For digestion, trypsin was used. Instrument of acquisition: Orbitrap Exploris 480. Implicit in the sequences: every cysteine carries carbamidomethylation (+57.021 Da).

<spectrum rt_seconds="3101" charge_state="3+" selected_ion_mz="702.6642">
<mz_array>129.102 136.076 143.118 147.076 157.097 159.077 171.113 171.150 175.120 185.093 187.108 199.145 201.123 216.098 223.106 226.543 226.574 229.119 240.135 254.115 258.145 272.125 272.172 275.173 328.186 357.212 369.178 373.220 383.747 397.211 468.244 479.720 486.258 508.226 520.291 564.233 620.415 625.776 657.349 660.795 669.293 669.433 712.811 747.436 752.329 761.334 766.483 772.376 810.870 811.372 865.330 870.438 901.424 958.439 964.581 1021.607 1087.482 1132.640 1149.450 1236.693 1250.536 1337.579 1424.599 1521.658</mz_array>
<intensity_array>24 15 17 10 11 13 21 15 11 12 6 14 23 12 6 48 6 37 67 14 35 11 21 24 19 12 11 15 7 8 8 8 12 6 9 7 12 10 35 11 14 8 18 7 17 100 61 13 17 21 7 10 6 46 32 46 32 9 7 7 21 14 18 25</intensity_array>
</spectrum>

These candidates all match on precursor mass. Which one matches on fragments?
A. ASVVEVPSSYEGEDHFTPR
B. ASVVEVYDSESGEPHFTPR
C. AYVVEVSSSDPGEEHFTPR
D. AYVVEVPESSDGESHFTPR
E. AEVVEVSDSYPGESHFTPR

ASVVEVPSSYEGEDHFTPR, labeled A. b and y ions that find a matching peak: 23 for A, 12 for B, 5 for C, 5 for D and 5 for E.

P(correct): 0.99
Peak labels:
* 136.076 = immonium Y
* 157.097 = int. PS-CO
* 159.077 = b2
* 171.150 = int. VV-CO
* 175.120 = y1
* 185.093 = int. PS
* 187.108 = int. SV
* 199.145 = int. VV
* 201.123 = int. VE-CO
* 229.119 = int. VE
* 240.135 = b3-H2O
* 254.115 = int. PSS-H2O
* 258.145 = b3
* 272.125 = int. PSS
* 272.172 = y2
* 328.186 = int. VVE
* 357.212 = b4
* 373.220 = y3
* 468.244 = b5-H2O
* 479.720 = y8 2+
* 486.258 = b5
* 520.291 = y4
* 564.233 = int. PSSYE
* 625.776 = y10 2+
* 657.349 = y5
* 669.293 = y11 2+
* 712.811 = y12 2+
* 752.329 = y13-H2O 2+
* 761.334 = y13 2+
* 772.376 = y6
* 810.870 = y14 2+
* 811.372 = y14 2+ isotope
* 901.424 = y7
* 958.439 = y8
* 1087.482 = y9
* 1250.536 = y10
* 1337.579 = y11
* 1424.599 = y12
* 1521.658 = y13